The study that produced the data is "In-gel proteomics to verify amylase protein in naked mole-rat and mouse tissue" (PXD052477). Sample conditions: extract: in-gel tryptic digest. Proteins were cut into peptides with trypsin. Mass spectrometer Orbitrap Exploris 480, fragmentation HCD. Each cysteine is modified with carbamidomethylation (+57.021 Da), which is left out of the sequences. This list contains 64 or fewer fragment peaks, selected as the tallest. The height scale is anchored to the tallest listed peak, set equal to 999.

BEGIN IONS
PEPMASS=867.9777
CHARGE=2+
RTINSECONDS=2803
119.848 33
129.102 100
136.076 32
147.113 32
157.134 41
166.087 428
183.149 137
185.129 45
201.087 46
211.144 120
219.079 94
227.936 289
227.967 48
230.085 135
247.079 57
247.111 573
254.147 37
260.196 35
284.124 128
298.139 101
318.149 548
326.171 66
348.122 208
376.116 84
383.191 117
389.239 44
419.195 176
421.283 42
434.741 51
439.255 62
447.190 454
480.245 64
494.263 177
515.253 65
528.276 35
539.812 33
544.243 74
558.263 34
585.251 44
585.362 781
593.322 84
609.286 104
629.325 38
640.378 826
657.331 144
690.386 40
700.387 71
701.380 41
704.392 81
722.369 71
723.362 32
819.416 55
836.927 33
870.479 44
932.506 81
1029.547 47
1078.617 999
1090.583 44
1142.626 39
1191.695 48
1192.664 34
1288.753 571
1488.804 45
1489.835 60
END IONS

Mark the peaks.
1078.617 -> y10, 585.362 -> y5, 247.111 -> b2, 1288.753 -> y12, 318.149 -> b3, 447.190 -> b4, 348.122 -> int(M[Oxidation]AE), 494.263 -> int(PLPAD), 419.195 -> a4, 657.331 -> b6, 183.149 -> int(PI-CO), 284.124 -> int(PAD), 211.144 -> int(PI), 383.191 -> b4-CH4SO, 609.286 -> int(PADPVE), 298.139 -> int(AEP), 129.102 -> y1-H2O, 219.079 -> int(M[Oxidation]A), 544.243 -> b5, 700.387 -> y6, 326.171 -> int(PVE), 480.245 -> b5-CH4SO, 439.255 -> int(PVEL), 434.741 -> y8^2, 1191.695 -> y11, 201.087 -> int(AE), 389.239 -> y3, 421.283 -> int(PIPL), 690.386 -> b7-CH4SO, 254.147 -> b3-CH4SO, 260.196 -> y2, 539.812 -> y10^2, 147.113 -> y1

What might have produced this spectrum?
VM[Oxidation]AEPIPLPADPVELK
Chance of being right: 0.90

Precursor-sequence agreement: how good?
Theory gives m/z 867.9710; the error is then +7.8 ppm.